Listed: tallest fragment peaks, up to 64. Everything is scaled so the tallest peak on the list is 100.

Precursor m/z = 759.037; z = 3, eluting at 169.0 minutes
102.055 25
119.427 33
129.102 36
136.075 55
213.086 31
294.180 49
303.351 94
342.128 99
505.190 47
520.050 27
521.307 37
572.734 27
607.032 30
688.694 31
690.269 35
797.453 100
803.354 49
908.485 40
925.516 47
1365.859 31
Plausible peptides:
  [Delta:H(2)C(2)]-EGEYANLSEM[Oxidation]ALQYLGGIFK: 0.40
Fragment matches:
  294.180 y(2)
  521.307 y(5)
  797.453 y(7)
  925.516 y(8)
  213.086 b(2)
  342.128 b(3)
  505.190 b(4)
  690.269 b(6)
  803.354 b(7)
  129.102 y(1)-H2O
  908.485 y(8)-NH3
  102.055 immonium E
  136.075 immonium Y

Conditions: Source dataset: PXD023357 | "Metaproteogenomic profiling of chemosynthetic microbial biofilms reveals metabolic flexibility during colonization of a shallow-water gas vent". Recorded for this sample: organism: microbial mat metagenome (Epsilon- and Gammaproteobacteria); material: filamentous microbial biofilm; setting: shallow-water marine gas vent, about 3 m depth; extract: total protein, Laemmli buffer and urea, in-gel trypsin digest; method: label-free nanoLC-MS/MS, C18, Q Exactive HF, data-dependent acquisition. Digestion of the proteins employed trypsin.